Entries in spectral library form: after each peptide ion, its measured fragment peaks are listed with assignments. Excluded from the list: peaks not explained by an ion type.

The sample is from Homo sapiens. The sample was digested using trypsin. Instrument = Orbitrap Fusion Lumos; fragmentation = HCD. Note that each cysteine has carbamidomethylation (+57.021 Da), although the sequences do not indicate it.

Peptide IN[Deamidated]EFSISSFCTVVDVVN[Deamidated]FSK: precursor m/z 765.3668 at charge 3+
  (120.081 37.4) "imm. F"
  (133.043 11.7) "imm. C(cam)"
  (147.113 5.5) "y1"
  (187.108 5.6) "internal-VD-CO"
  (201.123 9.2) "a2"
  (215.102 8.7) "internal-VD"
  (229.118 7.6) "b2"
  (234.145 18.6) "y2"
  (235.108 5.9) "internal-FS"
  (245.077 6.1) "internal-N[Deamidated]E"
  (314.171 13.0) "internal-VVD"
  (358.160 10.8) "b3"
  (381.213 36.9) "y3"
  (392.144 6.9) "internal-N[Deamidated]EF"
  (496.240 54.1) "y4"
  (505.232 7.3) "b4"
  (574.250 13.2) "b5-H2O"
  (592.262 8.9) "b5"
  (595.308 38.5) "y5"
  (687.335 6.8) "b6-H2O"
  (694.377 28.1) "y6"
  (705.346 13.8) "b6"
  (774.365 5.1) "b7-H2O"
  (792.379 6.9) "b7"
  (809.405 73.5) "y7"
  (861.399 21.0) "b8-H2O"
  (879.411 13.8) "b8"
  (908.473 100.0) "y8"
  (1007.543 17.8) "y9"
  (1008.462 6.4) "b9-H2O"
  (1026.478 12.6) "b9"
  (1108.589 15.6) "y10"
  (1268.620 4.9) "y11"
  (1269.542 21.5) "b11-H2O"
  (1287.556 7.1) "b11"
Estimated confidence: 98%

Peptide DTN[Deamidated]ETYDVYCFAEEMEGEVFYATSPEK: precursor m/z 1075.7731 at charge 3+
  (120.081 20.6) "imm. F"
  (136.076 17.5) "imm. Y"
  (147.113 8.7) "y1"
  (189.087 6.8) "a2"
  (199.071 10.4) "b2-H2O"
  (201.087 10.4) "internal-AE"
  (217.082 11.9) "b2"
  (227.102 10.4) "internal-PE"
  (233.095 8.6) "internal-EM-CO"
  (245.077 16.2) "internal-N[Deamidated]E"
  (258.144 6.7) "y2-H2O"
  (259.092 11.6) "internal-EE"
  (261.090 14.8) "internal-EM"
  (276.155 7.4) "y2"
  (308.106 10.3) "internal-CF"
  (314.098 15.7) "b3-H2O"
  (324.100 11.9) "internal-YC"
  (328.113 9.6) "internal-TN[Deamidated]E-H2O"
  (330.129 9.5) "internal-AEE"
  (332.108 15.4) "b3"
  (346.124 19.8) "internal-TN[Deamidated]E"
  (348.155 6.7) "internal-FAE"
  (373.208 86.3) "y3"
  (378.165 7.8) "internal-YDV"
  (379.143 14.1) "internal-CFA"
  (460.240 77.1) "y4"
  (461.150 19.0) "b4"
  (471.169 8.3) "internal-YCF"
  (477.198 6.5) "internal-FAEE"
  (508.187 11.7) "internal-CFAE"
  (542.206 7.2) "internal-YCFA"
  (544.189 21.9) "b5-H2O"
  (561.287 41.7) "y5"
  (562.199 24.0) "b5"
  (632.324 56.0) "y6"
  (707.250 21.2) "b6-H2O"
  (725.260 13.3) "b6"
  (795.388 69.1) "y7"
  (822.274 12.0) "b7-H2O"
  (840.288 23.2) "b7"
  (921.347 28.7) "b8-H2O"
  (939.357 42.7) "b8"
  (942.456 100.0) "y8"
  (1041.525 50.7) "y9"
  (1084.408 11.6) "b9-H2O"
  (1102.419 15.4) "b9"
  (1170.568 18.7) "y10"
  (1227.588 97.5) "y11"
  (1262.453 8.4) "b10"
  (1338.624 6.9) "y12-H2O"
  (1356.631 44.9) "y12"
  (1487.672 24.9) "y13"
  (1616.713 12.2) "y14"
Estimated confidence: 99%